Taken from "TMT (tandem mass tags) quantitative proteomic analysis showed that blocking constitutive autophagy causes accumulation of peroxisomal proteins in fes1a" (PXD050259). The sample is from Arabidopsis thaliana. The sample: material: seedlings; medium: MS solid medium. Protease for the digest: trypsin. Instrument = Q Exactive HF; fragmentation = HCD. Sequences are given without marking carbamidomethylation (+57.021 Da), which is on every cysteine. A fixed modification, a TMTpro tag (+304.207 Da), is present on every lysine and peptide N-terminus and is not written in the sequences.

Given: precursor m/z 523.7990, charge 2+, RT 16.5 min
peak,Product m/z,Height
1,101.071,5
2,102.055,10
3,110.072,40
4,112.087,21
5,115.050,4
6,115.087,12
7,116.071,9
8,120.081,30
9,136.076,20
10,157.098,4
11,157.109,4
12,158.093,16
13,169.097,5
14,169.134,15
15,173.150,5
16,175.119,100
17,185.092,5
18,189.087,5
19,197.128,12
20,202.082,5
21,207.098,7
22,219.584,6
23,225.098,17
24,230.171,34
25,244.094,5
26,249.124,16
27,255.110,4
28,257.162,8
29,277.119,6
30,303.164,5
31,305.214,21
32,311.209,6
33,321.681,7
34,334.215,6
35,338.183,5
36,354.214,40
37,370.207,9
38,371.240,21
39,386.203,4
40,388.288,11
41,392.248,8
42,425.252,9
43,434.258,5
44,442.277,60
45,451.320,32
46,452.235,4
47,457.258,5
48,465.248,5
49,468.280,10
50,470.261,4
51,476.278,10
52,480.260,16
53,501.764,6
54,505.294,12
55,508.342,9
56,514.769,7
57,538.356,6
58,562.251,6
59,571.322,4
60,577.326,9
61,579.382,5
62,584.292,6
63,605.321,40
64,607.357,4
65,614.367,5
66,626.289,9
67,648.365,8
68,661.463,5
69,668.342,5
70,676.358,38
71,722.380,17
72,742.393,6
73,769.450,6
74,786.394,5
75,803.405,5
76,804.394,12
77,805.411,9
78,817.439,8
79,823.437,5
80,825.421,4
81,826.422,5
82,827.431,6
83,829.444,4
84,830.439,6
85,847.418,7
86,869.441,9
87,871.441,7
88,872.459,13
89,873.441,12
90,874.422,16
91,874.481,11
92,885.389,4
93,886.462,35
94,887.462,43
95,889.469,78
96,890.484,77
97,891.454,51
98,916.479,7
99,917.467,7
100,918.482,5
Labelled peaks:
175.119: y1
371.240: y3
442.277: y4
571.322: y5
476.278: b2
605.321: b3
676.358: b4
157.109: y1-H2O
158.093: y1-NH3
257.162: y2-NH3
354.214: y3-NH3
425.252: y4-NH3
668.342: y6-NH3
577.326: a3
648.365: a4
102.055: immonium E
112.087: immonium R-NH3
305.214: whole tag
Peptide: GNEAPVR
Confidence: probable
Formula: C38[13C]7H76N12[15N]2O14; Error: -0.6 ppm; Matched intensity: 30%; Bond coverage: 4 of 6; Observed mass: 1045.583 Da; Order not shown by the fragments: G1-N2, P5-V6